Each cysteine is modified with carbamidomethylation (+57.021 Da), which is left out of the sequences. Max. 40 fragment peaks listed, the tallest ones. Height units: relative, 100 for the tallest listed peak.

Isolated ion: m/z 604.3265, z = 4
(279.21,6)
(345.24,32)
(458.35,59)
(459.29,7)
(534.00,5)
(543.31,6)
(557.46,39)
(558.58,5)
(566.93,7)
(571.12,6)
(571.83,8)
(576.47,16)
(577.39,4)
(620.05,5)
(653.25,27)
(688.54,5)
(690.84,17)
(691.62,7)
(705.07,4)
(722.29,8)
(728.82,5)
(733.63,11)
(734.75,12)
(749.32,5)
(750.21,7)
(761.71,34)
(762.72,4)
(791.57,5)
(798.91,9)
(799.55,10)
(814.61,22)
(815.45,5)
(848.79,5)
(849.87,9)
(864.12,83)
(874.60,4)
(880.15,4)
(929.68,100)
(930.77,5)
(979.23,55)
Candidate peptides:
1. TEQYVELHKGEVVDVMVIGRL - fairly high, 90%
Modifications: none; Residues the ladder does not order: T1-E6, L7-D14, G19-R20
Ions assigned: y3 +GRL 345.24 | y4 +I 458.35 | y5 +V 557.46 | y5^2+ 279.21 | y6 +M 688.54 | b6 750.21 | b14^2+ 814.61 | b15^2+ +V 864.12 | b15^3+ 576.47 | b16^2+ +M 929.68 | b17^2+ +V 979.23 | b17^3+ 653.25 | b18^3+ +I 690.84 | b20^3+ +GR 761.71 | y4 isotope 459.29 | y5 isotope 558.58

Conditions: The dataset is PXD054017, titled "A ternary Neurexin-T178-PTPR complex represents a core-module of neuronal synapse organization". The study's record names Mus musculus and Rattus norvegicus. Recorded for this sample: material: brain membrane fraction; treatment: control IgG affinity purification; method: Orbitrap Elite, CID top10. Protease: trypsin. Fragmentation by CID. Expect fragment mass errors of up to 0.5 m/z.